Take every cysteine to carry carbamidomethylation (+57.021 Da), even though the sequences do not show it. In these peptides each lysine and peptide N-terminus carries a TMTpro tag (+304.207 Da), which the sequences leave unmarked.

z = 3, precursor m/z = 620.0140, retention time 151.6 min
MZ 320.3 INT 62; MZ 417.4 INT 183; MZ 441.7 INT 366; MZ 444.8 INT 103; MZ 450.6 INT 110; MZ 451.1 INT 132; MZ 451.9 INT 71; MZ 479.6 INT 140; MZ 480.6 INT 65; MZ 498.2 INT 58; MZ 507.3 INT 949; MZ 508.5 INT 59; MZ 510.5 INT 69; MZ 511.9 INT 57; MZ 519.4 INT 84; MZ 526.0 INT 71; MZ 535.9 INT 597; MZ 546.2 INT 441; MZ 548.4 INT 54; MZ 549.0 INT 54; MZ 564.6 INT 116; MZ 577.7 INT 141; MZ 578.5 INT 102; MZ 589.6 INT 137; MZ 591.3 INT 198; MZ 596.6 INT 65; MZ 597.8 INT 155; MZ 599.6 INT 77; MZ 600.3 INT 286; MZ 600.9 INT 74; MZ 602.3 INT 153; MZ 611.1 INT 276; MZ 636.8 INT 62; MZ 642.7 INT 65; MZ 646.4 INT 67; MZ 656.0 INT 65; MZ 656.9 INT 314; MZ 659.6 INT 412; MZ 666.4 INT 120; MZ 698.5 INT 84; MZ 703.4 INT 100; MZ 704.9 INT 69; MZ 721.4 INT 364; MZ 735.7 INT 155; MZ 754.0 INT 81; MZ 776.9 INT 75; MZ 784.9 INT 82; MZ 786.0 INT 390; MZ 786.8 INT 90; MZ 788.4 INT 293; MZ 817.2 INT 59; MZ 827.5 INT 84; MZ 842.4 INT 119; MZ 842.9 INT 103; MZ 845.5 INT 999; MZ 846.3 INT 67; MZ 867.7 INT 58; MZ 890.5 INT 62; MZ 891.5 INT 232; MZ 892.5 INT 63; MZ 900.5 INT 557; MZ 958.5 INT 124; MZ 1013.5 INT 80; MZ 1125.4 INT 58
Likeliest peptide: TLFSFLGEIEELR
Est. probability: 99%
Also possible: none close
Modified residues: only the fixed ones
Elemental formula: C80[13C]7H137N17[15N]2O25
Monoisotopic mass: 1857.0209 Da
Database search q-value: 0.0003
Protein's organism: Mus musculus
Order taken from the database: T1-L2, S4-F5
Ion assignments: 845.5 [y7] | 507.3 [b6++] | 535.9 [b7++] | 900.5 [b5] | 546.2 [y4] | 659.6 [y5] | 786.0 [b11++] | 721.4 [b10++] | 656.9 [b9++] | 788.4 [y6] | 600.3 [b8++] | 417.4 [y3] | 479.6 [y8++] | 958.5 [y8] | 666.4 [b3] | 842.4 [b12++] | 519.4 [b2] | 1013.5 [b6] | 776.9 [b11-H2O++] | 846.3 [y7 isotope]

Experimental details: Taxonomy: Mus musculus. Conditions of this sample: material: retina; mixed conditions: nine mouse strains at 4, 12 and 18 months, both sexes, plus pooled carrier channel. Digest: trypsin. The measurements used Orbitrap Eclipse as the mass spectrometer and CID for fragmentation. Fragment masses are of low resolution, good to about 0.5 m/z.